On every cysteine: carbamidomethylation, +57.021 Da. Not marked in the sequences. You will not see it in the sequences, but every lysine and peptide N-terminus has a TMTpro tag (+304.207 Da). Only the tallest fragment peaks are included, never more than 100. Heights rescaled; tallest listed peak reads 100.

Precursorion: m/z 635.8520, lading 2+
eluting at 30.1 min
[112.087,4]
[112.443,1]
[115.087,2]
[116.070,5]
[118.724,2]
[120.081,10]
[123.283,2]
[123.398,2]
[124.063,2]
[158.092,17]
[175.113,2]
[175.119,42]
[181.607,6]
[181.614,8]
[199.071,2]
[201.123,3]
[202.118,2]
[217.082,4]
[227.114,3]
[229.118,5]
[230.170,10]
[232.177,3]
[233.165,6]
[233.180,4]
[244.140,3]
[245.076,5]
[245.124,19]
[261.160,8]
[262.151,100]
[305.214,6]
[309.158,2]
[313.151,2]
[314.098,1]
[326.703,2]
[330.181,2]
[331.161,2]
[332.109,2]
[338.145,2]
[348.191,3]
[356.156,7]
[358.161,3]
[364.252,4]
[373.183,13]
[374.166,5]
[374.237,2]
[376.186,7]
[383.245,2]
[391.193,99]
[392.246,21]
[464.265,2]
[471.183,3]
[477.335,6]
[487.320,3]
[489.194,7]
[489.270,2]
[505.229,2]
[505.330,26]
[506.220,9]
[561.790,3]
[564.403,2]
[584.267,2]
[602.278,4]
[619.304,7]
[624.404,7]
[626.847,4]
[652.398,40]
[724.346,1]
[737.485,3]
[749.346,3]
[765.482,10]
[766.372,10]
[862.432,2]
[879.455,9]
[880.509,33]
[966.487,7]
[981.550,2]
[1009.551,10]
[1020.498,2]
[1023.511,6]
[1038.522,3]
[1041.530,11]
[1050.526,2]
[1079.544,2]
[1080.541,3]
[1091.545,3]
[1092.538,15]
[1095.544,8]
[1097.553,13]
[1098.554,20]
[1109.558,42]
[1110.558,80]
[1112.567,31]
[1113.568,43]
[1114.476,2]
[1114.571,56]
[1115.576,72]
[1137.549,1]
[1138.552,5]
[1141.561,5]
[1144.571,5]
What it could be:
1. SLFLDESR (99%)
Modified residues: only the fixed ones
Formula: C50[13C]7H92N12[15N]2O18
Monoisotopic mass: 1269.6890 Da
Matched intensity: 53%
Backbone bonds with an ion: 7 of 7
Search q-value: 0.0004
Organism: Homo sapiens
Cleavage: one end was not made by the enzyme
Order taken from the database: none
What each peak is: immonium R-NH3 at 112.087; immonium F at 120.081; y1-NH3 at 158.092; y1 at 175.119; int. ES-H2O at 199.071; int. LD-CO at 201.123; int. ES at 217.082; int. LD at 229.118; int. LF-CO at 233.165; y2-H2O at 244.140; int. DE at 245.076; y2-NH3 at 245.124; int. LF at 261.160; y2 at 262.151; intact tag at 305.214; int. DES-H2O at 314.098; int. DES at 332.109; int. LDE at 358.161; a1 at 364.252; y3-H2O at 373.183; y3-NH3 at 374.166; int. FLD at 376.186; y3 at 391.193; b1 at 392.246; a2 at 477.335; b2-H2O at 487.320; y4-NH3 at 489.194; int. LFLD at 489.270; int. FLDE at 505.229; b2 at 505.330; y4 at 506.220; y5-NH3 at 602.278; y5 at 619.304; a3 at 624.404; p-H2O++ at 626.847; b3 at 652.398; a4 at 737.485; y6-NH3 at 749.346; b4 at 765.482; y6 at 766.372; y7-NH3 at 862.432; y7 at 879.455; b5 at 880.509; a6 at 981.550; b6 at 1009.551

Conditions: Biological source: Homo sapiens. Recorded for this sample: material: Merkel cell carcinoma cells. Enzymatic digestion was performed using trypsin. Recorded with HCD fragmentation (instrument: Orbitrap Eclipse).